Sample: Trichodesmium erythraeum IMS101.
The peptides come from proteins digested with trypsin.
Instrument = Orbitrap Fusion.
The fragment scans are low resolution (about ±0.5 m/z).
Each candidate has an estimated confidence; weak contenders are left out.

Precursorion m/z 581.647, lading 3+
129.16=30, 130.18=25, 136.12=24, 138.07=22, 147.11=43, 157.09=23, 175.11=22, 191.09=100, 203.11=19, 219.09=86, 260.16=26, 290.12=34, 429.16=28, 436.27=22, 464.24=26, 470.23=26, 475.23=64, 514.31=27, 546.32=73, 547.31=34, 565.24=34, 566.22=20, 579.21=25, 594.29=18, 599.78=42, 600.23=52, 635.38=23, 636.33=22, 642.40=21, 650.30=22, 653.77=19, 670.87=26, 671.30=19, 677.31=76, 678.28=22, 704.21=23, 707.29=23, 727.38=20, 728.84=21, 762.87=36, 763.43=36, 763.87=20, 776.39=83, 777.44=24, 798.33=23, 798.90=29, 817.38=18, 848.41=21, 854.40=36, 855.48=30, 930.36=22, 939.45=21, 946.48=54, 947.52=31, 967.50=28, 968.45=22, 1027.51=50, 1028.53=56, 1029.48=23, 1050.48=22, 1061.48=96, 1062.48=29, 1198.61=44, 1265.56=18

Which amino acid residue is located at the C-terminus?
Lysine, K.

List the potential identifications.
FAALAAHDGIVMASGALK 99%

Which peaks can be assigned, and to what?
- y1, 147.11
- y2, 260.16
- y5, 475.23
- y6, 546.32
- y7, 677.31
- y8, 776.39
- y10, 946.48
- y11, 1061.48
- y12, 1198.61
- y12 2+, 600.23
- y14 2+, 670.87
- y15 2+, 727.38
- y16 2+, 762.87
- y17 2+, 798.33
- b2, 219.09
- b3, 290.12
- b9, 854.40
- b10, 967.50
- b15 2+, 707.29
- y1-H2O, 129.16
- y9-H2O 2+, 436.27
- a2, 191.09
- y6 M+1, 547.31
- y8 M+1, 777.44
- y10 M+1, 947.52
- b10 M+1, 968.45
- y11 M+1, 1062.48

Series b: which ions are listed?
b2, b3, b9, b10 and b15.

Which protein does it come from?
Fumarate hydratase class II (fumC, Q116C7), residues 270 to 287.

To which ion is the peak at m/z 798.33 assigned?
The peak at m/z 798.33 comes from y17 2+, that is, the last 17 residues (AALAAHDGIVMASGALK), charge 2+.

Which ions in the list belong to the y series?
y1, y2, y5, y6, y7, y8, y10, y11, y12, y14, y15, y16 and y17.